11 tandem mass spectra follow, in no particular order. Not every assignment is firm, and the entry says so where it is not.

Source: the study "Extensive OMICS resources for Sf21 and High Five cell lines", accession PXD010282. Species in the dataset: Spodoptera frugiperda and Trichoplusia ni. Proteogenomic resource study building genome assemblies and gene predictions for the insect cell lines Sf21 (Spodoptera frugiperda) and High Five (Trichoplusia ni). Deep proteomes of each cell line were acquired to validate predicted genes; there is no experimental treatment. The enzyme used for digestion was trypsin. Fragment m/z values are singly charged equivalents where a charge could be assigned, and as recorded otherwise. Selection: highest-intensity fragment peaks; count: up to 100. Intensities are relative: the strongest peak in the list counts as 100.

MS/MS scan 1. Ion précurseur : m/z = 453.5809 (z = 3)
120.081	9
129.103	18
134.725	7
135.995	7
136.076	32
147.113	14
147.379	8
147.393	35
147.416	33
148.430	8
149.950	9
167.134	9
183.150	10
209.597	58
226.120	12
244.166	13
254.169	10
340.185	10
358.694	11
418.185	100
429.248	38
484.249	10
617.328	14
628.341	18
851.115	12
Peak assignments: 129.10 = y1-18, 147.11 = y1, 209.60 = b3^2, 418.19 = b3, 429.25 = y4, 617.33 = y6
Peptide matches:
* RNM[Oxidation]PLITSPANK picked at isotope +1: 0.80
* another sequence or form: 0.20

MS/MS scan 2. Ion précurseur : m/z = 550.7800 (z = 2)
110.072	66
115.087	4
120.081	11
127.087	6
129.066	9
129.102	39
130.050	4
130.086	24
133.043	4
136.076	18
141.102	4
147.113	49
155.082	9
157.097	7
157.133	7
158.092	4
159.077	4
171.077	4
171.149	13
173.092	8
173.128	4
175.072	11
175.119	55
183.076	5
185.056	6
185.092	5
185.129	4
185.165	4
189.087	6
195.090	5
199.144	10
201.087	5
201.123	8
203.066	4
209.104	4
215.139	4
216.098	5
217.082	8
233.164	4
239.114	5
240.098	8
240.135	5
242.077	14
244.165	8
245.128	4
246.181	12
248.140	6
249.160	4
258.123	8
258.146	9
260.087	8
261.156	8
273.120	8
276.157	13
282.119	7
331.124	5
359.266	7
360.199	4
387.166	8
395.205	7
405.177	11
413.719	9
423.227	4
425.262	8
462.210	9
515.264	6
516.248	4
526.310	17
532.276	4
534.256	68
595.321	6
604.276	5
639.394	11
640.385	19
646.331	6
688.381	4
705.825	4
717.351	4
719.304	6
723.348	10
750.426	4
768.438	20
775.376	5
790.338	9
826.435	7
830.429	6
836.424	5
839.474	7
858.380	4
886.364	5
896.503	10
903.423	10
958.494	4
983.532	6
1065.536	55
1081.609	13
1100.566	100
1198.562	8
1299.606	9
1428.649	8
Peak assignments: 110.07 = immonium H, 158.09 = y1-17, 175.07 = a2, 175.12 = y1, 185.06 = b2-18, 203.07 = b2, 216.10 = internal SGA, 242.08 = b3-18, 260.09 = b3, 331.12 = b4, 425.26 = y3, 526.31 = y4, 639.39 = y5, 750.43 = y6-18, 768.44 = y6, 839.47 = y7, 896.50 = y8, 983.53 = y9
Peptide matches:
* DSGAELTHLR picked at isotope +2: 0.90
Matched intensity: 23%

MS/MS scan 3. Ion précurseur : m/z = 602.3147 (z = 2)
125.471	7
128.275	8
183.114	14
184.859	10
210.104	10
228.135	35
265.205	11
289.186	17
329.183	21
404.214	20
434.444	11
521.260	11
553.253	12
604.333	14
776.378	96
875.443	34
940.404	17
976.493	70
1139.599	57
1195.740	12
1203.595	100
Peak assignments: 228.14 = b2, 289.19 = y3, 329.18 = b3, 404.21 = y4, 604.33 = y6, 776.38 = y8, 875.44 = y9, 976.49 = y10
Peptide matches:
* INTVGDSIN[Deamidated]AAK: 0.99
Matched intensity: 52%

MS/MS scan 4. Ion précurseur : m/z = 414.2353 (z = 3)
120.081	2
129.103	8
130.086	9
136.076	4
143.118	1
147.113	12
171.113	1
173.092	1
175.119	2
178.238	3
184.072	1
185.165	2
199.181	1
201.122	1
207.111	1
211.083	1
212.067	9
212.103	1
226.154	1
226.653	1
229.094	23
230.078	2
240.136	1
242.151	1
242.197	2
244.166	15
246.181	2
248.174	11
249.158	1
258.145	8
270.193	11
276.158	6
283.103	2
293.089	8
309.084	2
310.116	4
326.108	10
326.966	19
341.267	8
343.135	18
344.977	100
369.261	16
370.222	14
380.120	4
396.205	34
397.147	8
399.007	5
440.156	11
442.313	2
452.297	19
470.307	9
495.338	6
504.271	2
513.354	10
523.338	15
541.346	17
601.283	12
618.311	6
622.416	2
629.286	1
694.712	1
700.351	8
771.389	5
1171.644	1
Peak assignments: 129.10 = y1-18, 130.09 = y1-17, 147.11 = y1, 226.65 = b4-18^2, 242.20 = a2, 258.15 = y2-18, 270.19 = b2, 276.16 = y2, 341.27 = a3, 369.26 = b3, 442.31 = a4, 452.30 = b4-18, 470.31 = b4, 504.27 = y4, 513.35 = a5, 523.34 = b5-18, 541.35 = b5, 601.28 = y5, 700.35 = y6, 771.39 = y7
Peptide matches:
* RLVTAVN[Ammonia-loss]DIEK: 0.50
* another sequence or form: 0.50

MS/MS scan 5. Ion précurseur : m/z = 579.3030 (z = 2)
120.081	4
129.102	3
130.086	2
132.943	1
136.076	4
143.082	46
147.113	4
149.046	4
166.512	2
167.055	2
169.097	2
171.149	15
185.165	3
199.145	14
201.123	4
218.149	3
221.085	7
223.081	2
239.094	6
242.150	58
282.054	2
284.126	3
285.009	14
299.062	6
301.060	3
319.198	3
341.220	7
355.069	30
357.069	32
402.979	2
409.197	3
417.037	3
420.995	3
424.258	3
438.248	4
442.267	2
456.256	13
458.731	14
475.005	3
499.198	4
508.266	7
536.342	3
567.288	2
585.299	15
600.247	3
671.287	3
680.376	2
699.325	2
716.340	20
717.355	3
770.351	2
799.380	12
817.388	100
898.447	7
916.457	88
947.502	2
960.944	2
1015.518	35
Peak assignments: 129.10 = y1-18, 130.09 = y1-17, 143.08 = b1, 147.11 = y1, 171.15 = internal VV-28, 199.15 = internal VV, 201.12 = y2-17, 218.15 = y2, 242.15 = b2, 319.20 = y3, 341.22 = b3, 409.20 = y7^2, 424.26 = b4-18, 438.25 = y4-18, 442.27 = b4, 456.26 = y4, 458.73 = y8^2, 499.20 = internal TMEH, 508.27 = y9^2, 567.29 = y5-18, 585.30 = y5, 716.34 = y6, 799.38 = y7-18, 817.39 = y7, 898.45 = y8-18, 916.46 = y8, 1015.52 = y9
Peptide matches:
* [Carbamyl]-VVVTMEHTAK: 0.90
Matched intensity: 75%

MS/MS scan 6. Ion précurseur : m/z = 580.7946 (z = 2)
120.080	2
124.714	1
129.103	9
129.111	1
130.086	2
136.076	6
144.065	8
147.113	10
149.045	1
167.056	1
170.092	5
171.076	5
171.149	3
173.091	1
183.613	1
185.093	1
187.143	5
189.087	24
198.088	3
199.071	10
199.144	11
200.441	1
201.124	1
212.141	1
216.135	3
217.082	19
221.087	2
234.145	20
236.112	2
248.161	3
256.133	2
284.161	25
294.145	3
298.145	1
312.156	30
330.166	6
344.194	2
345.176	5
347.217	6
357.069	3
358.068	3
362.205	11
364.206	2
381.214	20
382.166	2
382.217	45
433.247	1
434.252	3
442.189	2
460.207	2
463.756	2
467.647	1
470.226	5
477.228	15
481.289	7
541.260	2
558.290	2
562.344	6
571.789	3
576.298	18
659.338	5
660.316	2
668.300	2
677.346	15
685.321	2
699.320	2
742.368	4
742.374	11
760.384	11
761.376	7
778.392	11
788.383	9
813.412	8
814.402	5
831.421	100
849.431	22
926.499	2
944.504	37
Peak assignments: no ion series assigned
Peptide matches: unidentified

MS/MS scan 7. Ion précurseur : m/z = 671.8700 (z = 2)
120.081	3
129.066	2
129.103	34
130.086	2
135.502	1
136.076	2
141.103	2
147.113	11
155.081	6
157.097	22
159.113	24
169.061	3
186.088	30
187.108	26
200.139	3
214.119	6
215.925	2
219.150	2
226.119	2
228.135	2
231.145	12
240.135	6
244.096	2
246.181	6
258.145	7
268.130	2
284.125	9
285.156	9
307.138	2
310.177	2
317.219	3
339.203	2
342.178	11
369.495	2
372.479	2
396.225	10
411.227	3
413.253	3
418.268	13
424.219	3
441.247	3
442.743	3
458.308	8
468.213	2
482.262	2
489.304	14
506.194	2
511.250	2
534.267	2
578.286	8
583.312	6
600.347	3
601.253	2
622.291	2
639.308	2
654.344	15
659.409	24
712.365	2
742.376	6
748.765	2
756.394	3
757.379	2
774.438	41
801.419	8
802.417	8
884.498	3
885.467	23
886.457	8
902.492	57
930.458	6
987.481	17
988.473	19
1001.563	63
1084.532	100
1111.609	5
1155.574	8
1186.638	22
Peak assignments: 129.10 = a2, 130.09 = y1-17, 147.11 = y1, 157.10 = b2, 186.09 = internal GQ, 200.14 = internal QV-28, 214.12 = b3, 228.14 = internal QV, 246.18 = y2, 285.16 = internal VGQ, 317.22 = y3, 342.18 = b4, 413.25 = a5, 418.27 = y4, 424.22 = b5-17, 441.25 = b5, 442.74 = y9-18^2, 489.30 = y5, 659.41 = y7, 774.44 = y8, 885.47 = y9-17, 902.49 = y9, 1001.56 = y10, 1111.61 = y11-18, 1186.64 = y12
Peptide matches:
* GVGQVQN[Deamidated]GLATAVK: 0.99
Matched intensity: 52%

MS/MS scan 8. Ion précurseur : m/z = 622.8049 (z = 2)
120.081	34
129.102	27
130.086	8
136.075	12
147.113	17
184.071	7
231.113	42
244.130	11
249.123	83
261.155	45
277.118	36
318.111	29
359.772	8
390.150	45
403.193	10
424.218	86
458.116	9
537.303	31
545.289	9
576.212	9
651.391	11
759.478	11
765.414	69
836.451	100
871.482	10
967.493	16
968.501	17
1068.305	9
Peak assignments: 120.08 = immonium F, 129.10 = y1-18, 130.09 = y1-17, 136.08 = immonium Y, 147.11 = y1, 244.13 = y2-17, 249.12 = a2, 261.16 = y2, 277.12 = b2, 318.11 = internal MAD, 390.15 = b3-18, 424.22 = y3, 537.30 = y4, 576.21 = b5-18, 765.41 = y6, 836.45 = y7, 967.49 = y8, 968.50 = y8 13C
Peptide matches:
* EFMADLIYNK picked at isotope +1: 0.99
Matched intensity: 84%

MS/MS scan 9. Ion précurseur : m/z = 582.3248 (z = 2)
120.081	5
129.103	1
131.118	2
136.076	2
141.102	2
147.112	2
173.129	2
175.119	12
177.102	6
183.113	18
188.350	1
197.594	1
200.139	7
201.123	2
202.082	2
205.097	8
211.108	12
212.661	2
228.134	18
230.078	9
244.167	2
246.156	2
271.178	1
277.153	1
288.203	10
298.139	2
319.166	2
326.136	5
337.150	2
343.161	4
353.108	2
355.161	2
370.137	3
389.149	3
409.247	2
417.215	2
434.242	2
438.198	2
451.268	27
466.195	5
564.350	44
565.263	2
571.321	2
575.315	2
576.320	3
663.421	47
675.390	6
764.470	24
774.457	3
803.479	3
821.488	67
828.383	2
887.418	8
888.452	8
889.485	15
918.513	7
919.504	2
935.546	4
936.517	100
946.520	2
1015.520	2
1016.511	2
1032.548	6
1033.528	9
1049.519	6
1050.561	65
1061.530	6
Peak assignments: 136.08 = immonium Y, 173.13 = internal TV-28, 175.12 = y1, 183.11 = internal TV-18, 200.14 = a2, 201.12 = internal TV, 202.08 = internal NN[Deamidated]-28, 211.11 = b2-17, 228.13 = b2, 230.08 = internal NN[Deamidated], 271.18 = y2-17, 277.15 = internal LY, 288.20 = y2, 326.14 = b3-17, 343.16 = b3, 434.24 = y3-17, 451.27 = y3, 564.35 = y4, 663.42 = y5, 764.47 = y6, 803.48 = y7-18, 821.49 = y7, 918.51 = y8-18, 936.52 = y8, 1032.55 = y9-18, 1033.53 = y9-17, 1050.56 = y9
Peptide matches:
* LNN[Deamidated]GTVLYLR: 0.99
Matched intensity: 79%

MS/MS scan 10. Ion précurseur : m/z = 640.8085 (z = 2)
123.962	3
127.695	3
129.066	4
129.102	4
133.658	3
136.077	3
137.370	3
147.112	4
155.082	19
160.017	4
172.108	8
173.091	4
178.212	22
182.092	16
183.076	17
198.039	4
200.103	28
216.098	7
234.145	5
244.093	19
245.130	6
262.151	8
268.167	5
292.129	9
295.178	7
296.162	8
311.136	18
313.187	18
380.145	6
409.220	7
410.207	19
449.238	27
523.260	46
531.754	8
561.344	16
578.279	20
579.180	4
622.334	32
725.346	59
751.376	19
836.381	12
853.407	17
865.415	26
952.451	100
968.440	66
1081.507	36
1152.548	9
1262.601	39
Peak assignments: 129.10 = y1-18, 147.11 = y1, 172.11 = a2, 182.09 = b2-18, 183.08 = b2-17, 200.10 = b2, 216.10 = internal SQ, 234.15 = y2, 244.09 = internal N[Deamidated]Q, 295.18 = b3-18, 296.16 = b3-17, 313.19 = b3, 410.21 = b4-18, 449.24 = y4, 578.28 = y5, 725.35 = y6, 836.38 = y7-17, 853.41 = y7, 968.44 = y8, 1081.51 = y9, 1152.55 = y10
Peptide matches:
* QALN[Deamidated]QFESQSK: 0.98
Matched intensity: 49%

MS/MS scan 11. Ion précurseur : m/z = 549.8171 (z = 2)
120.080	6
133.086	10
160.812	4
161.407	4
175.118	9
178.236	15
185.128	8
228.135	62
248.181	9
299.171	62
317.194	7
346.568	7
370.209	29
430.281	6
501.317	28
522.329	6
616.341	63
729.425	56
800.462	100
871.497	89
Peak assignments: 175.12 = y1, 185.13 = internal LA, 228.14 = b2, 299.17 = b3, 317.19 = y3, 370.21 = b4, 430.28 = y4, 501.32 = y5, 616.34 = y6, 729.43 = y7, 800.46 = y8, 871.50 = y9
Peptide matches:
* [Carbamyl]-ALAALDALAAR: 0.85
* another sequence or form: 0.15
Matched intensity: 89%